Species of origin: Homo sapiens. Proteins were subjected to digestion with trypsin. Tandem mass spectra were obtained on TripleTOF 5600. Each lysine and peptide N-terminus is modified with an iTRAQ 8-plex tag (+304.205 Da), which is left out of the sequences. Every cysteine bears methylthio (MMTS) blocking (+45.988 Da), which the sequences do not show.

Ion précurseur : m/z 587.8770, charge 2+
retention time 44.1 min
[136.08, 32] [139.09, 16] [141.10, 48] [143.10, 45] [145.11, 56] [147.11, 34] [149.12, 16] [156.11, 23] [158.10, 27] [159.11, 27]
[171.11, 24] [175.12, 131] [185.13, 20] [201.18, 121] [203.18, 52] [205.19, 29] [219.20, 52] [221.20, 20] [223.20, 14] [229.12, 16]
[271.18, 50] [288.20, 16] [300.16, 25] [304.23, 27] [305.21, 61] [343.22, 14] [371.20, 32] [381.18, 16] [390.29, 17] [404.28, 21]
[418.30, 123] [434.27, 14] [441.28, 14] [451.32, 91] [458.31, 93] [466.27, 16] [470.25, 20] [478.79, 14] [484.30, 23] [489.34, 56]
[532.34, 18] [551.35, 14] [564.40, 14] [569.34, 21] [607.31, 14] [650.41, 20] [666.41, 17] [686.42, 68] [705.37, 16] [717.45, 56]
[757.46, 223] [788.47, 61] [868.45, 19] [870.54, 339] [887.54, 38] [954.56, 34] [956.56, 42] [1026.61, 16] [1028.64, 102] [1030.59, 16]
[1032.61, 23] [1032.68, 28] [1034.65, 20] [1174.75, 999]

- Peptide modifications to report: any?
  Negative.

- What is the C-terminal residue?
  Arginine (R).

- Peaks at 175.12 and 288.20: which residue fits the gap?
  The two peaks differ by 113.08; this matches leucine or isoleucine (L/I), residue mass 113.08.

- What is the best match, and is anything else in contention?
  1. LAVEAVLR 98%

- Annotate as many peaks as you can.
  175.12 -> y1, 271.18 -> y2-NH3, 288.20 -> y2, 300.16 -> internal AVE, 305.21 -> cleaved tag, 418.30 -> b1, 441.28 -> y4-NH3, 458.31 -> y4, 489.34 -> b2, 569.34 -> y5-H2O, 686.42 -> y6, 717.45 -> b4, 757.46 -> y7, 788.47 -> b5, 887.54 -> b6, 1174.75 -> p